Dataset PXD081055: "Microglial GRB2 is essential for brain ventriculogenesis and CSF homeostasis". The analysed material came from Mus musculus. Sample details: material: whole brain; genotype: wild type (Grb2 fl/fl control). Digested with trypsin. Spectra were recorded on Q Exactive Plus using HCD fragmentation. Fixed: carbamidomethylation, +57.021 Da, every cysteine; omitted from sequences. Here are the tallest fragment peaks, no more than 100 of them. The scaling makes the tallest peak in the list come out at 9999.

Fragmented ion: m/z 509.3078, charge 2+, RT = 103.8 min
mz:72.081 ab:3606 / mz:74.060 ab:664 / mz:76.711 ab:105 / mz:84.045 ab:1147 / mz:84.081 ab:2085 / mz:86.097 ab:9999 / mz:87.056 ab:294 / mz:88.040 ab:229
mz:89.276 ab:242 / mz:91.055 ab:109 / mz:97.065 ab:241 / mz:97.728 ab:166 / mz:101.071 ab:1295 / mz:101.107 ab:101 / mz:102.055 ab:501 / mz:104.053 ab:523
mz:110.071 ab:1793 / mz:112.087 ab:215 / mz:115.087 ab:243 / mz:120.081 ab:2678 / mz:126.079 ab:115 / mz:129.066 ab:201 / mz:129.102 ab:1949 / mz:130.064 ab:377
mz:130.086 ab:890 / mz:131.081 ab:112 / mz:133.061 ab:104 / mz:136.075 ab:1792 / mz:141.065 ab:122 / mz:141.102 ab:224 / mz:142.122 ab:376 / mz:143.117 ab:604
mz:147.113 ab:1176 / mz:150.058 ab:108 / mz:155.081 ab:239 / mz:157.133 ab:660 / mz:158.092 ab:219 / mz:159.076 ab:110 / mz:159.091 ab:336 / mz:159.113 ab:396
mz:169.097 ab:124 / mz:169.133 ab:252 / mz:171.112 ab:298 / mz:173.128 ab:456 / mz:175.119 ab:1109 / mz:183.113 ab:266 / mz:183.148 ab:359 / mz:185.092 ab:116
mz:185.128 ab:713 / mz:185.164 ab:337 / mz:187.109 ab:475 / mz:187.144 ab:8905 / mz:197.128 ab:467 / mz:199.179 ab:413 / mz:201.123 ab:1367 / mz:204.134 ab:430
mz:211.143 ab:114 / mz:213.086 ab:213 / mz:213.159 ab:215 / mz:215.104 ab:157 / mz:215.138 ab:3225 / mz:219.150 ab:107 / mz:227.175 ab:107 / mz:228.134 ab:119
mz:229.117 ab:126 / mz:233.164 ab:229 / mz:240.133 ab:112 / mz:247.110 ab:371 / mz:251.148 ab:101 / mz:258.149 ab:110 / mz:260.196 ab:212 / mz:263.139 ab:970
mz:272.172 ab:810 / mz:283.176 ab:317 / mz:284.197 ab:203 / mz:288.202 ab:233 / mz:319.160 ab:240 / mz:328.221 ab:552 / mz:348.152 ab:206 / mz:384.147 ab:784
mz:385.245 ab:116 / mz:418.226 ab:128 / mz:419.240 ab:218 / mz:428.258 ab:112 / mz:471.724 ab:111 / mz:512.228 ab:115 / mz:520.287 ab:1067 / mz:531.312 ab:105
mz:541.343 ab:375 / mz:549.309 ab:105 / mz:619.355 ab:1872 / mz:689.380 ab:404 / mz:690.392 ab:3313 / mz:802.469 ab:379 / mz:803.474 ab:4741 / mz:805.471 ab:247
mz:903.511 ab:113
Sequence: TLLAVTRPF, 0.50 / TILAVTRPF, 0.50
Peak identities, taking the likeliest candidate:
- Imm-L/I, 86.097
- a2, 187.144
- y7, 803.474
- Imm-V, 72.081
- y6, 690.392
- b2, 215.138
- Imm-F, 120.081
- y5, 619.355
- int VT, 201.123
- y4, 520.287
- y2, 263.139
- int LA, 185.128
- a1, 74.060
- int LA-CO, 157.133
- int AV-CO, 143.117
- b3, 328.221
- b2-H2O, 197.128
- int VT-CO, 173.128
- int LL-CO, 199.179
- int AV, 171.112
- int VT-H2O, 183.113
- y3, 419.240
- Imm-R-NH3, 112.087
- int LAV, 284.197
- int LAVT, 385.245
- int AVTR, 428.258
- int LL, 227.175